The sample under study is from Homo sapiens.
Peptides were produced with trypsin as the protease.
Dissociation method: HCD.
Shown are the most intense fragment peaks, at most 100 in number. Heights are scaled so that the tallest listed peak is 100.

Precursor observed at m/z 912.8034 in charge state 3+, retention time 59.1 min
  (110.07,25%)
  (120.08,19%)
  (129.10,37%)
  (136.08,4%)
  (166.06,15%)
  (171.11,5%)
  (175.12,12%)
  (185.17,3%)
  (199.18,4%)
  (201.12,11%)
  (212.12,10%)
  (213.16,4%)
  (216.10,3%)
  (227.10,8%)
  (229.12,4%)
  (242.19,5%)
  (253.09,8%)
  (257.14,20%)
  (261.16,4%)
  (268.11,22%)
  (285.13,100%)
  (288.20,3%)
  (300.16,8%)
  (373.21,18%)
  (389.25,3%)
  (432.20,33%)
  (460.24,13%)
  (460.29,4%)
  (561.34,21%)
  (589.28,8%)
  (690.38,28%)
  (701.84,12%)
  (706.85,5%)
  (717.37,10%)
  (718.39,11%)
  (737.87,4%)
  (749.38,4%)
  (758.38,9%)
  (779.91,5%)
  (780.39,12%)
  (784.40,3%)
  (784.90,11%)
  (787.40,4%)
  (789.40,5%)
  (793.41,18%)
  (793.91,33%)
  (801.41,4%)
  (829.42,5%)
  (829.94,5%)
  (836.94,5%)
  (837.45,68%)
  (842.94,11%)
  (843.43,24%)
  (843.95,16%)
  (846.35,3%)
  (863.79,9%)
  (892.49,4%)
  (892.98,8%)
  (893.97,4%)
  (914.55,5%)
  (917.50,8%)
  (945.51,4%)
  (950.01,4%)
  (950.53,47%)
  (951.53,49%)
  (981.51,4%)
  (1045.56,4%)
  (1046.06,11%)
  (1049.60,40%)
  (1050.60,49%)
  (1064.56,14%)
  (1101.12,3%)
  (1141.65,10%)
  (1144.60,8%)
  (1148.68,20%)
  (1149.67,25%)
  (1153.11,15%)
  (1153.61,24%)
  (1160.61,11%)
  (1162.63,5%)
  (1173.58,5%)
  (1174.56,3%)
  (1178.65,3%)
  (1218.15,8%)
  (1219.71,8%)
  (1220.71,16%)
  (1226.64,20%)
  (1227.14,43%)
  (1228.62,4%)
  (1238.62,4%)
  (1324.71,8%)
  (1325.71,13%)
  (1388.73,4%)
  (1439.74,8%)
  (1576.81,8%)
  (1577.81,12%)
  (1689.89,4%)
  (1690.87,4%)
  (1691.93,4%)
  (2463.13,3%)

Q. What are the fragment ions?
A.
373.21  y3 +PEK
460.24  y4 +S
589.28  y5 +E
717.37  y6 +K
917.50  y8 +SL
1064.56  y9 +F
1324.71  y11 +FL
1439.74  y12 +D
1576.81  y13 +H
1689.89  y14 +I
945.51  y16^2 +TV
1045.56  y18^2 +SL
1153.11  y20^2 +SQ
1226.64  y21^2 +F
863.79  y22^3 +H
285.13  b2 +FH
432.20  b3 +F
1160.61  b10
706.85  b12^2 +HD
780.39  b13^2 +F
836.94  b14^2 +L
129.10  y1-18
779.91  y13-18^2
1144.60  y20-17^2
1218.15  y21-17^2
1173.58  b20-18^2
257.14  a2
110.07  imm H
120.08  imm F
1153.61  y20^2+i
1227.14  y21^2+i
1325.71  y11+i
1577.81  y13+i

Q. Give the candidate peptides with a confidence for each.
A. FHFSQSLTVIHDFLFSLKESPEK
Estimated probability: 99%